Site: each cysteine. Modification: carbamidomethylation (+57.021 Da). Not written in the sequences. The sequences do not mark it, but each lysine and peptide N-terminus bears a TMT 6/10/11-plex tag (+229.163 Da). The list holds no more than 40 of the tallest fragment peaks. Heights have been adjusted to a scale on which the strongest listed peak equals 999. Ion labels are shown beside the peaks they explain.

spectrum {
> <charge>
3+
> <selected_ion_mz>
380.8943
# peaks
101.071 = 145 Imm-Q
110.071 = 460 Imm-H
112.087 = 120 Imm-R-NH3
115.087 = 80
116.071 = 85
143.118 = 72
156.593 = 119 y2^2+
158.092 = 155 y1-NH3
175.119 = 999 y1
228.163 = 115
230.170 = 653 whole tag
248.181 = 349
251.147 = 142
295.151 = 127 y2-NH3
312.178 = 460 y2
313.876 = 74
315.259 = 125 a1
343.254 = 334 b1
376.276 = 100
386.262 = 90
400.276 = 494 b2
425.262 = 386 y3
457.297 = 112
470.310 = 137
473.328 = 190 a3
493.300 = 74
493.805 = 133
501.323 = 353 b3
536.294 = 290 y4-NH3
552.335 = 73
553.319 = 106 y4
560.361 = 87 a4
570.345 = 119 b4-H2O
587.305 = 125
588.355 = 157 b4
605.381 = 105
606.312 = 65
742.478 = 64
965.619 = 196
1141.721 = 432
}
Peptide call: LGTSQLHR (very strong)
Modifications: only the fixed ones
Molecular formula: C46[13C]4H86N15[15N]O14
Calculated monoisotopic mass: 1139.6614 Da
Share of listed intensity explained: 69%
Bonds covered: 7 of 7
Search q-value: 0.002
Protein match: Coiled-coil domain-containing protein 93 (CCDC93, Q567U6)
Location: 309-316
Residues whose order the peaks leave open: none

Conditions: The sample was taken from Homo sapiens. Proteins were cut into peptides with trypsin. The instrument was Q Exactive HF-X. Fragment peaks have been charge-reduced to 1+ wherever their charge could be determined.